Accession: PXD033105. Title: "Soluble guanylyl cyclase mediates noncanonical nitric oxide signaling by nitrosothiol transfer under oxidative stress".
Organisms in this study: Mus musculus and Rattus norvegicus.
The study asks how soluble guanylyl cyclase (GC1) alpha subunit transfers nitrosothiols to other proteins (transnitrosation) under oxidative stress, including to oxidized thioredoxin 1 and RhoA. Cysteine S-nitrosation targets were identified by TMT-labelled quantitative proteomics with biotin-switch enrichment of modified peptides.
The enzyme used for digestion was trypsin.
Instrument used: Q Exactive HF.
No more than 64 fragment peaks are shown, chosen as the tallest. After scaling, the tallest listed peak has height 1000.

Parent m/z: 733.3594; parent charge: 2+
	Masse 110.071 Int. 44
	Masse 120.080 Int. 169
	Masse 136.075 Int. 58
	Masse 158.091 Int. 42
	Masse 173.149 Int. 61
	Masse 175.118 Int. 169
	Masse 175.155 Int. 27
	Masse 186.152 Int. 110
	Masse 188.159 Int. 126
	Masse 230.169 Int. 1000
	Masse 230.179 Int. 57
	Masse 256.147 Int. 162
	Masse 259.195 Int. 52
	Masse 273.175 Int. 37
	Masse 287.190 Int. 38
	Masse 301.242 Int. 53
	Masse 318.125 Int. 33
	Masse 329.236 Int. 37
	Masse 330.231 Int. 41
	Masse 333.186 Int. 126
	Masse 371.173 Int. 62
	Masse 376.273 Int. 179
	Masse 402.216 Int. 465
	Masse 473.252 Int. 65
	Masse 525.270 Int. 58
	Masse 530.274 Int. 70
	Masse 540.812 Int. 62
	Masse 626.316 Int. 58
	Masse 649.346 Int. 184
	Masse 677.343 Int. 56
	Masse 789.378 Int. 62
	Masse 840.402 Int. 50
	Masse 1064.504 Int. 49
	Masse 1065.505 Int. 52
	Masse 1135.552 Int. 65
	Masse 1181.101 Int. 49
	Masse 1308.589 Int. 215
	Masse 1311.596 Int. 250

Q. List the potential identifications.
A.
#1 [TMT6plex]-GDAGFYTC[Methylthio]K[TMT6plex] (high)

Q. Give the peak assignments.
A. 376.273 [y1 +K[TMT6plex]], 525.270 [y2 +C[Methylthio]], 626.316 [y3 +T], 789.378 [y4 +Y], 1064.504 [y7 +AGF], 287.190 [b1 +[TMT6plex]-G], 402.216 [b2 +D], 473.252 [b3 +A], 530.274 [b4 +G], 677.343 [b5 +F], 840.402 [b6 +Y], 259.195 [a1], 649.346 [a5], 120.080 [imm. F], 136.075 [imm. Y], 230.169 [tag ion], 1065.505 [y7 M+1]

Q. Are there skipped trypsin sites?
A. There are none.